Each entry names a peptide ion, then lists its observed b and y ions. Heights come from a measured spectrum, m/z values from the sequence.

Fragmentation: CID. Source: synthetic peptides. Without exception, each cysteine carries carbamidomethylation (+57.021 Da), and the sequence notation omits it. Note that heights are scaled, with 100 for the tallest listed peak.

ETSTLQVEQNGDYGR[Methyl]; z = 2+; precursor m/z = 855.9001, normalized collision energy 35
246.156 2 y(2)
409.219 19 y(3)
419.177 1 b(4)
524.246 6 y(4)
532.261 7 b(5)
581.268 23 y(5)
590.273 4 y(10)^2
646.815 7 y(11)^2
660.320 8 b(6)
695.311 31 y(6)
697.339 7 y(12)^2
740.855 61 y(13)^2
759.388 19 b(7)
791.379 5 y(14)^2
823.369 49 y(7)
888.431 6 b(8)
952.412 100 y(8)
1016.490 9 b(9)
1051.480 61 y(9)
1130.532 7 b(10)
1179.539 56 y(10)
1187.554 2 b(11)
1292.623 10 y(11)
1302.581 8 b(12)
1393.671 2 y(12)
1465.644 4 b(13)
1522.666 3 b(14)

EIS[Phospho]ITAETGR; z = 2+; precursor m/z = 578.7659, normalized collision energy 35
175.119 4 y(1)
232.140 11 y(2)
243.134 5 b(2)
333.188 45 y(3)
374.203 3 y(7)^2
410.132 3 b(3)
457.703 8 y(8)^2
462.231 40 y(4)
514.245 6 y(9)^2
523.216 2 b(4)
533.268 55 y(5)
624.264 3 b(5)
634.315 100 y(6)
695.301 3 b(6)
747.400 6 y(7)
824.344 2 b(7)
914.398 15 y(8)
1027.482 1 y(9)

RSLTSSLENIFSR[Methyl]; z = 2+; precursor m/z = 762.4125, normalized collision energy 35
244.140 3 b(2)
276.167 4 y(2)
357.224 4 b(3)
373.214 3 b(7)^2
390.206 2 y(6)^2
423.235 12 y(3)
437.735 5 b(8)^2
446.748 1 y(7)^2
458.272 12 b(4)
490.264 2 y(8)^2
494.757 13 b(9)^2
533.780 1 y(9)^2
536.319 14 y(4)
545.304 11 b(5)
551.299 13 b(10)^2
584.304 4 y(10)^2
624.833 4 b(11)^2
632.336 14 b(6)
640.846 5 y(11)^2
650.362 100 y(5)
668.349 14 b(12)^2
684.362 2 y(12)^2
745.420 84 b(7)
779.405 13 y(6)
874.463 77 b(8)
892.489 22 y(7)
979.521 22 y(8)
988.506 60 b(9)
1066.553 22 y(9)
1101.590 56 b(10)
1167.600 18 y(10)
1248.658 34 b(11)
1280.684 20 y(11)
1335.690 46 b(12)
1367.717 36 y(12)

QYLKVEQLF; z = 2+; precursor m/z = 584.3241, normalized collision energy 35
279.170 40 y(2)
292.129 10 b(2)
405.213 10 b(3)
407.229 30 y(3)
501.785 100 b(8)^2
536.271 10 y(4)
635.340 20 y(5)
763.435 30 y(6)
876.519 30 y(7)
889.478 20 b(7)
1002.562 10 b(8)

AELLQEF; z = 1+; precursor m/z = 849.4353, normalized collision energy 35
314.171 11 b(3)
423.187 17 y(3)
427.255 13 b(4)
536.271 9 y(4)
555.314 36 b(5)
649.356 17 y(5)
684.356 100 b(6)

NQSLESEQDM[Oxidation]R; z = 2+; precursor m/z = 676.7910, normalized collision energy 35
243.109 34 b(2)
322.154 47 y(2)
330.141 13 b(3)
391.161 2 y(6)^2
437.181 59 y(3)
443.225 8 b(4)
512.224 1 y(8)^2
555.740 15 y(9)^2
565.240 39 y(4)
572.267 45 b(5)
619.770 11 y(10)^2
659.299 54 b(6)
694.282 20 y(5)
781.315 91 y(6)
788.342 14 b(7)
910.357 86 y(7)
916.401 30 b(8)
1023.441 30 y(8)
1031.428 28 b(9)
1110.473 100 y(9)
1178.463 13 b(10)

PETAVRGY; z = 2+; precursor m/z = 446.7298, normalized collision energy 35
182.081 3 y(1)
227.103 38 b(2)
283.158 1 y(5)^2
328.150 18 b(3)
356.193 4 b(7)^2
395.204 8 y(3)
399.187 4 b(4)
494.272 13 y(4)
498.256 3 b(5)
565.309 21 y(5)
666.357 100 y(6)
711.378 1 b(7)
795.400 14 y(7)

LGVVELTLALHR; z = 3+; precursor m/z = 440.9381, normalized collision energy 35
156.593 2 y(2)^2
171.113 6 b(2)
175.119 7 y(1)
213.135 2 y(3)^2
248.653 1 y(4)^2
270.181 5 b(3)
305.195 22 y(5)^2
312.178 4 y(2)
355.719 5 y(6)^2
369.250 4 b(4)
412.261 8 y(7)^2
425.262 13 y(3)
476.782 16 y(8)^2
496.299 8 y(4)
498.292 5 b(5)
526.317 45 y(9)^2
573.848 1 b(11)^2
575.851 35 y(10)^2
604.362 100 y(11)^2
609.383 3 y(5)
611.376 3 b(6)
710.431 2 y(6)
712.424 1 b(7)

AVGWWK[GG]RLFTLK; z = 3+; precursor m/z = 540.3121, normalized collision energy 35
171.113 2 b(2)
510.322 1 y(7)^2
603.361 8 y(8)^2
696.401 4 y(9)^2
724.912 100 y(10)^2
774.446 1 y(11)^2

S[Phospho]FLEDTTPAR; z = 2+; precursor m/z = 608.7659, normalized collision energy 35
246.156 2 y(2)
315.074 2 b(2)
330.669 5 y(6)^2
343.209 16 y(3)
428.158 10 b(3)
444.257 100 y(4)
451.733 2 y(8)^2
525.267 2 y(9)^2
545.304 9 y(5)
557.201 8 b(4)
660.331 8 y(6)
672.228 2 b(5)
773.275 4 b(6)
789.374 12 y(7)
874.323 3 b(7)
902.458 1 y(8)
1042.413 1 b(9)

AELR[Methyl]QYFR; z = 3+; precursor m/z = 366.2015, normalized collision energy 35
201.087 15 b(2)
243.129 3 y(3)^2
307.158 3 y(4)^2
322.187 4 y(2)
388.208 2 b(6)^2
392.217 8 y(5)^2
448.759 100 y(6)^2
485.251 4 y(3)
513.280 17 y(7)^2
613.309 1 y(4)

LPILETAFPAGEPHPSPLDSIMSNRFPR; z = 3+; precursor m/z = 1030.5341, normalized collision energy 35
324.228 2 b(3)
437.312 2 b(4)
454.232 2 y(7)^2
554.290 5 y(9)^2
566.355 2 b(5)
611.803 1 y(10)^2
667.403 2 b(6)
716.872 3 y(12)^2
737.390 1 b(14)^2
738.440 6 b(7)
760.388 1 y(13)^2
808.914 14 y(14)^2
877.444 2 y(15)^2
877.959 2 b(17)^2
885.508 8 b(8)
925.970 14 y(16)^2
982.561 7 b(9)
990.491 3 y(17)^2
992.015 4 b(19)^2
1019.002 11 y(18)^2
1020.541 3 y(8)
1053.598 3 b(10)
1054.521 4 y(19)^2
1103.047 100 y(20)^2
1107.573 5 y(9)
1110.619 2 b(11)
1157.593 3 b(22)^2
1176.581 38 y(21)^2
1201.109 1 b(23)^2
1212.100 10 y(22)^2
1222.600 2 y(10)
1239.662 3 b(12)
1258.130 2 b(24)^2
1327.145 17 y(24)^2
1335.684 1 y(11)
1383.687 11 y(25)^2
1432.737 2 y(12)
1440.229 2 y(26)^2
1473.774 3 b(14)

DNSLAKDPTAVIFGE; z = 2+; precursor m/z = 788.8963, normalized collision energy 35
317.109 2 b(3)
352.150 43 y(3)
430.193 3 b(4)
465.234 43 y(4)
501.230 11 b(5)
507.249 2 b(10)^2
556.783 30 b(11)^2
564.303 20 y(5)
613.325 63 b(12)^2
629.325 8 b(6)
630.845 15 y(12)^2
635.340 5 y(6)
674.361 6 y(13)^2
686.859 96 b(13)^2
715.370 83 b(14)^2
731.383 7 y(14)^2
736.388 5 y(7)
744.352 28 b(7)
833.440 17 y(8)
841.405 2 b(8)
942.453 9 b(9)
948.467 15 y(9)
1013.490 33 b(10)
1076.562 14 y(10)
1112.558 100 b(11)
1147.599 19 y(11)
1225.642 94 b(12)
1260.683 3 y(12)
1347.715 1 y(13)
1372.711 1 b(13)